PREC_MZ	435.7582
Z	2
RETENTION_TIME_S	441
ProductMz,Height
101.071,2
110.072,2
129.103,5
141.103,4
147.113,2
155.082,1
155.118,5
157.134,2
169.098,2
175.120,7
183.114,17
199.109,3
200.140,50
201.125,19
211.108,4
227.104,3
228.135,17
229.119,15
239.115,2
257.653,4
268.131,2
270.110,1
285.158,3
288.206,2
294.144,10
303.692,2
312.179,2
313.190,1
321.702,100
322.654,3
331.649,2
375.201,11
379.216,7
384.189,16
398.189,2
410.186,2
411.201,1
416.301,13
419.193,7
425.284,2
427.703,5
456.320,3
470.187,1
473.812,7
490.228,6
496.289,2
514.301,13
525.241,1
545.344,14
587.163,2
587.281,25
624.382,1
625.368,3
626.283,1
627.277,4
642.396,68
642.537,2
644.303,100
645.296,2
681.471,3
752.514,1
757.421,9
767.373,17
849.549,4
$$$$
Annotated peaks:
y1 147.11
y3 416.30
y4 545.34
y5 642.40
y5++ 321.70
y6 757.42
y6++ 379.22
b2 229.12
y1-H2O 129.10
y5-H2O 624.38
y5-NH3 625.37
y5-NH3++ 313.19
b2-H2O 211.11
a2 201.13
internal-PELR 496.29
Plausible peptides: {"LDPELRK": 0.98}
Formula: C38H67N11O12
Matched intensity: 40%
Backbone bonds with an ion: 5 of 6
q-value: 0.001
Likely interfering peptide: NLGPDAER, charge 2, m/z 436.22; its peaks: y1 175.12, b2 228.14, b3 285.16, y3 375.20, y4 490.23, y5 587.28, y6 644.30

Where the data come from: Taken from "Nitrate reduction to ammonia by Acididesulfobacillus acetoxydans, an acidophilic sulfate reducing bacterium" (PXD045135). Sample source (organism): Acididesulfobacillus acetoxydans. Conditions of this sample: strain: DSM 29876; material: cells; medium: anoxic basal medium with glycerol and yeast extract; time: mid-exponential phase; treatment: nitrate as electron acceptor (20 mM nitrate). The proteins were cleaved with trypsin. MS2 spectra: HCD, acquired on Orbitrap Exploris 480.